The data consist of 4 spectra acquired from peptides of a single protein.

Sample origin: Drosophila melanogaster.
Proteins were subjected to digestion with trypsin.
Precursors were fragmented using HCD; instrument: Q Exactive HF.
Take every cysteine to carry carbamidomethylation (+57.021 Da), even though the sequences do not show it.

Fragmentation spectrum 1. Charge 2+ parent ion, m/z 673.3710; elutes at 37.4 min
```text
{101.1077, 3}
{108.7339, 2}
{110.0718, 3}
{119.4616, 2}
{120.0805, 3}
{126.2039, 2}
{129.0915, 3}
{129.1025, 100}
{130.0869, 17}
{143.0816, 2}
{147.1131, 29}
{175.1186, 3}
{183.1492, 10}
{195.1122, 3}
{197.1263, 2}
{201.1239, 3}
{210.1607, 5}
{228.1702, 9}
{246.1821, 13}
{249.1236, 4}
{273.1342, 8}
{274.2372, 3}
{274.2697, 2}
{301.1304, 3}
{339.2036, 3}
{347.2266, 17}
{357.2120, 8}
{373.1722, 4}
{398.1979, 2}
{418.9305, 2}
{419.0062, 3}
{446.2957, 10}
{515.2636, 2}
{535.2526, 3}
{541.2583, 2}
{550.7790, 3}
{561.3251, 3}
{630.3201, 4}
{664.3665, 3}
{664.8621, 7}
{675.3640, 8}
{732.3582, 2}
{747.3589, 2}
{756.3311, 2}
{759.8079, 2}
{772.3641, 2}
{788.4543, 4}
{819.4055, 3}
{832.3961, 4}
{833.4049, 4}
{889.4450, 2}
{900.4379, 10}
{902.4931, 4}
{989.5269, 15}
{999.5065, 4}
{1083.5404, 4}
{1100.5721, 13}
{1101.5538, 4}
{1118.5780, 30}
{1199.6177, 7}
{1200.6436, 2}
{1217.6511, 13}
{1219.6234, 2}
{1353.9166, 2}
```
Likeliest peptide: KVESNLNDVTVK
Assignment confidence: near certain, 99%
Other possibilities: none in contention
Ions assigned: 101.11 = a1; 129.10 = y1-H2O; 130.09 = y1-NH3; 147.11 = y1; 201.12 = VT internal; 210.16 = b2-H2O; 228.17 = b2; 246.18 = y2; 339.20 = b3-H2O; 347.23 = y3; 357.21 = b3; 446.30 = y4; 541.26 = b5-NH3; 550.78 = b10^2+; 561.33 = y5; 664.37 = parent-H2O^2+; 664.86 = parent-NH3^2+; 675.36 = y6; 788.45 = y7; 900.44 = b8; 902.49 = y8; 989.53 = y9; 999.51 = b9; 1083.54 = b10-NH3; 1100.57 = b10; 1101.55 = y10-NH3; 1118.58 = y10; 1199.62 = b11; 1217.65 = y11

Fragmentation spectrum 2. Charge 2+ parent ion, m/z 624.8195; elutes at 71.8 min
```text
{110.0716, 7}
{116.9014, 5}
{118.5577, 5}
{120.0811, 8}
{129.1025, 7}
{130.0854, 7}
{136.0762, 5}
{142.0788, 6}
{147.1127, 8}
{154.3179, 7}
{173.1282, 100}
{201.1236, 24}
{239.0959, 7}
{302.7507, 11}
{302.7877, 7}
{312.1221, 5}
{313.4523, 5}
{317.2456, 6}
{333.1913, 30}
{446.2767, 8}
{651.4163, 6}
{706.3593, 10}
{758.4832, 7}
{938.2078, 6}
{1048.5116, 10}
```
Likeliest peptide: SLDNLMELWK
Assignment confidence: near certain, 99%
Other possibilities: none in contention
Ions assigned: 129.10 = y1-H2O; 130.09 = y1-NH3; 147.11 = y1; 173.13 = a2; 201.12 = b2; 333.19 = y2; 446.28 = y3; 706.36 = y5; 1048.51 = y8

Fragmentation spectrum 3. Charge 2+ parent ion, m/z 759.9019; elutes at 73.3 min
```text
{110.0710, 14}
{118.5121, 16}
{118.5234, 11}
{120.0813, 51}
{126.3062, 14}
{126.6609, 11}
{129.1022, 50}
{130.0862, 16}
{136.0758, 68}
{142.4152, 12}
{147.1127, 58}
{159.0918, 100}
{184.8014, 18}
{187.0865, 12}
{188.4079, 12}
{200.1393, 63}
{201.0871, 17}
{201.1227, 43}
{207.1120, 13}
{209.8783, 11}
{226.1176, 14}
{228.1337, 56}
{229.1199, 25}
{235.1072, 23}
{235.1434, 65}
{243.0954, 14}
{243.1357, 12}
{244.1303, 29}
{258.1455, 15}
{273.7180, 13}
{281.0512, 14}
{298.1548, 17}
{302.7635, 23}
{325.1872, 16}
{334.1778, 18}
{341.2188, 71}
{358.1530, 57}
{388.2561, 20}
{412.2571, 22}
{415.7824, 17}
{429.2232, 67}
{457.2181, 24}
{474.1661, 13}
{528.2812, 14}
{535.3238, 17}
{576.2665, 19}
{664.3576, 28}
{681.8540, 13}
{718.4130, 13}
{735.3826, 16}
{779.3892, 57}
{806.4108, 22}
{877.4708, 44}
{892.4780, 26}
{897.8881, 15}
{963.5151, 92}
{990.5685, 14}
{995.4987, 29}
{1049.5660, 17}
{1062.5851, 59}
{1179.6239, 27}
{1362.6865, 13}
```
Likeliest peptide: VGGGWVALDEFLQK
Assignment confidence: near certain, 99%
Other possibilities: none in contention
Ions assigned: 120.08 = immonium F; 129.10 = a2; 130.09 = y1-NH3; 147.11 = y1; 159.09 = immonium W; 258.15 = y2-NH3; 358.15 = GGGW internal; 388.26 = y3; 429.22 = a5; 457.22 = b5; 535.32 = y4; 664.36 = y5; 681.85 = y12^2+; 779.39 = y6; 892.48 = y7; 963.52 = y8; 1062.59 = y9; 1362.69 = y12
Likely interfering peptide: NLLAIAATTEVEFK (2+), giving 228.13 = b2; 341.22 = b3; 412.26 = b4; 995.50 = y9; 1179.62 = y11

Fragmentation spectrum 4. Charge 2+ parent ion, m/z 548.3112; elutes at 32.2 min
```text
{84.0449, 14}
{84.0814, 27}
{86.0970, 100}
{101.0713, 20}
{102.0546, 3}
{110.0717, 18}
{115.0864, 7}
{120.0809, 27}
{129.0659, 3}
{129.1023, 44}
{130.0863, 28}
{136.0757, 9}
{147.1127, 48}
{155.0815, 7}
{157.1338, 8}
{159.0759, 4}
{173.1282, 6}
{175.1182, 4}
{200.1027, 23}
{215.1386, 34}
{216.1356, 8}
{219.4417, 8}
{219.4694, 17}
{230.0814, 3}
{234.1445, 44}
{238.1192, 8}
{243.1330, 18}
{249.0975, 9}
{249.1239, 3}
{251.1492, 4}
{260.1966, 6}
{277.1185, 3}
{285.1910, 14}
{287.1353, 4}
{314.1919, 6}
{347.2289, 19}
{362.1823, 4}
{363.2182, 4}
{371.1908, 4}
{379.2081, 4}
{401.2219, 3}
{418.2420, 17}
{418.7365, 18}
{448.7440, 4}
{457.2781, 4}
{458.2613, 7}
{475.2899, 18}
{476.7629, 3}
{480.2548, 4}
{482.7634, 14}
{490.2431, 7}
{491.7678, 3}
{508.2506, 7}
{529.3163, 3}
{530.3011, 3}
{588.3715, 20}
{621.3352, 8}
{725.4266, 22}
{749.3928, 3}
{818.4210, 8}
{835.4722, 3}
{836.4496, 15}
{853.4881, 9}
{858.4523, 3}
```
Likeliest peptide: LEQHLQSLK
Assignment confidence: near certain, 99%
Other possibilities: none in contention
Ions assigned: 84.04 = immonium E-H2O; 84.08 = immonium K-NH3; 86.10 = immonium L/I; 101.07 = immonium Q; 102.05 = immonium E; 110.07 = immonium H; 129.10 = y1-H2O; 130.09 = y1-NH3; 147.11 = y1; 215.14 = a2; 243.13 = b2; 251.15 = HL internal; 260.20 = y2; 347.23 = y3; 363.22 = y6^2+; 371.19 = b3; 379.21 = QHL internal; 418.24 = y7-H2O^2+; 418.74 = y7-NH3^2+; 457.28 = y4-H2O; 458.26 = y4-NH3; 475.29 = y4; 480.25 = a4; 482.76 = y8-H2O^2+; 490.24 = b4-H2O; 491.77 = y8^2+; 508.25 = b4; 588.37 = y5; 621.34 = b5; 725.43 = y6; 749.39 = b6; 818.42 = b7-H2O; 835.47 = y7-H2O; 853.49 = y7

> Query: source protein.
Short stop, isoform H (shot, A1Z9J3).